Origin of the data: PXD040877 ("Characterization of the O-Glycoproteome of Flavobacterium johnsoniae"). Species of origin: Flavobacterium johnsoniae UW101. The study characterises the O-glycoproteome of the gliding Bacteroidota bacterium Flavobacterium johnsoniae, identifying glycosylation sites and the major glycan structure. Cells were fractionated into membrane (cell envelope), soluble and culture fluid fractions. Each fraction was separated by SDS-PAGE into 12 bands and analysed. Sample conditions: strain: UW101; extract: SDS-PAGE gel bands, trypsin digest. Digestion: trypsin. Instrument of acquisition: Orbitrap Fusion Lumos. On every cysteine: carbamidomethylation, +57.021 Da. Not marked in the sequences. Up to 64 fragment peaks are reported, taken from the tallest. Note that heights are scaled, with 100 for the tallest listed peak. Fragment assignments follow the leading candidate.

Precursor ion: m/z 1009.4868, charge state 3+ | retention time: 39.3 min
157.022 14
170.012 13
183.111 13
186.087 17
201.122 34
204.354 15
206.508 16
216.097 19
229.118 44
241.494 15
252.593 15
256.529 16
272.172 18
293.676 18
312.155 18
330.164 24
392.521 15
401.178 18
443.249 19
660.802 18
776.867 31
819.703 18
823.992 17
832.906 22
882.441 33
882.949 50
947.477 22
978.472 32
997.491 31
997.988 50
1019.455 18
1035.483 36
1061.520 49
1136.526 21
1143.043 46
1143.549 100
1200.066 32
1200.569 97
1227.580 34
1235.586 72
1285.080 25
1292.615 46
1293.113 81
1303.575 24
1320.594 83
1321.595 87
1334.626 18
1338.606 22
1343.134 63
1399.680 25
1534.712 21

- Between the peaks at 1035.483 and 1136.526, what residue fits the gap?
  Spacing 101.043 -> threonine (T), residue mass 101.048.

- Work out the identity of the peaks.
  - y(2), 272.17
- y(9), 978.47
- y(10), 1035.48
- y(11), 1136.53
- y(12), 1338.61
- y(15)++, 832.91
- y(16)++, 882.44
- y(18)++, 997.49
- y(19)++, 1061.52
- y(20)++, 1143.04
- y(21)++, 1200.07
- y(22)++, 1235.59
- y(23)++, 1292.62
- y(24)++, 1343.13
- y(25)++, 1399.68
- b(2), 229.12
- b(4), 443.25
- y(12)-H2O, 1320.59
- y(12)-NH3, 1321.60
- y(12)-H2O++, 660.80
- y(14)-NH3, 1534.71
- y(24)-NH3++, 1334.63
- a(2), 201.12
- internal NA, 186.09
- internal TN, 216.10
- internal DIT-H2O, 312.16
- internal DIT, 330.16
- internal TNAN, 401.18
- y(16)++ isotope, 882.95
- y(18)++ isotope, 997.99
- y(20)++ isotope, 1143.55
- y(23)++ isotope, 1293.11

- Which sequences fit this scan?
  LDITNANYQTEVLGRW(+15.99)TGPGSTNSYPR (90%)

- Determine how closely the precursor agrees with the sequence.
  Calculated m/z 1009.4916 implies an error of -4.8 ppm.